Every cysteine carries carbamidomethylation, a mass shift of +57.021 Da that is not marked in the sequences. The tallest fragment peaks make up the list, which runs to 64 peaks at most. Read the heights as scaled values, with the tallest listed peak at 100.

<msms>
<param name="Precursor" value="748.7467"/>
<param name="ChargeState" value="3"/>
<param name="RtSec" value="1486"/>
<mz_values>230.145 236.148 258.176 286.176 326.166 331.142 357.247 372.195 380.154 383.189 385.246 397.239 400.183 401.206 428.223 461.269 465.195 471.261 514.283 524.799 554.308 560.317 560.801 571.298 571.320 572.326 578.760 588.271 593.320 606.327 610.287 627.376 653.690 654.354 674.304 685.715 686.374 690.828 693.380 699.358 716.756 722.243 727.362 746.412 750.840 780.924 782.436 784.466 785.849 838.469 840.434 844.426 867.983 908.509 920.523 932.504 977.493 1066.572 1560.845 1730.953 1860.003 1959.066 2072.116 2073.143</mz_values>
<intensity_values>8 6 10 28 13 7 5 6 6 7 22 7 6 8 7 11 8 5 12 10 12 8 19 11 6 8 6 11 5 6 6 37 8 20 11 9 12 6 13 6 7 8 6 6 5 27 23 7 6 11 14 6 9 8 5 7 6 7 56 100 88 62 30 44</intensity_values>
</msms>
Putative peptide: TAIVEGLAQEIAQGHVPELLR, 99%
Modifications: none
Formula: C99H166N28O31
Monoisotopic mass: 2243.2274 Da
Share of listed intensity explained: 53%
Bonds covered: 10 of 20
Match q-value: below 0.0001
From protein: ATPase AAA-2 domain protein (Amuc_0059, B2ULB6)
Location: 244-264
Taxon: Akkermansia muciniphila
Order not fixed by the main ion series: T1-A2, A8-I11, G14-V16, P17-R21
Annotation:
- 286.176: b3+
- 357.247: a4+
- 385.246: b4+
- 514.283: b5+
- 524.799: y9++
- 560.317: y10++
- 571.298: b6+
- 627.376: y5+
- 653.690: y18+++
- 780.924: y14++
- 920.523: y8+
- 1560.845: y14+
- 1730.953: y16+
- 1860.003: y17+
- 1959.066: y18+
- 2072.116: y19+

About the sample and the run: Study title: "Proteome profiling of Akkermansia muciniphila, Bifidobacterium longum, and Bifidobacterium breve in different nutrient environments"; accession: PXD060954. The sample derives from Akkermansia muciniphila ATCC BAA-835. Enzymatic digestion was performed using trypsin. Acquired on timsTOF Pro.